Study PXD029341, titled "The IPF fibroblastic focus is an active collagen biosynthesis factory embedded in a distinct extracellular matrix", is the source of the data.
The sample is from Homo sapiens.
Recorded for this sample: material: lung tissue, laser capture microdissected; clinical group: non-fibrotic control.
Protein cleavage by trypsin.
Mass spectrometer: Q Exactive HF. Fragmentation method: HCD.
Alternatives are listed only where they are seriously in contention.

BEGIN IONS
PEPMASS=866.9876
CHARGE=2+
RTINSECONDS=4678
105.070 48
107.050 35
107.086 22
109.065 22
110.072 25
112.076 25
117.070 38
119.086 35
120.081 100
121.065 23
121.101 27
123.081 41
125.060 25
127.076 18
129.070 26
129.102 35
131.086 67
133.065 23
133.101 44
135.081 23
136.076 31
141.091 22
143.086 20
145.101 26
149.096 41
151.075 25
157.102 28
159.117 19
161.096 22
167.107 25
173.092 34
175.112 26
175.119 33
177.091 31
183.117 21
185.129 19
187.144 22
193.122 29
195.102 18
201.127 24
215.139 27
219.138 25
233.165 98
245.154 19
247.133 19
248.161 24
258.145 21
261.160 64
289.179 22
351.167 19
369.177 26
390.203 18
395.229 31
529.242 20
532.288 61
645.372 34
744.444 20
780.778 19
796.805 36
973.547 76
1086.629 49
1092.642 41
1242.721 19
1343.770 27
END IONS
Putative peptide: LFETK(fo)ITQVLHFTK (0.90)
Theoretical neutral mass: 1731.9560 Da
Error: +2.7 ppm
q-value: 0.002
Measured neutral mass: 1731.961 Da
Peak labels: y2 at 248.16, y3 at 395.23, y4 at 532.29, y5 at 645.37, y6 at 744.44, y8 at 973.55, y9 at 1086.63, y10 at 1242.72, y11 at 1343.77, b2 at 261.16, b3 at 390.20, y1-H2O at 129.10, a2 at 233.17, Imm-H at 110.07, Imm-F at 120.08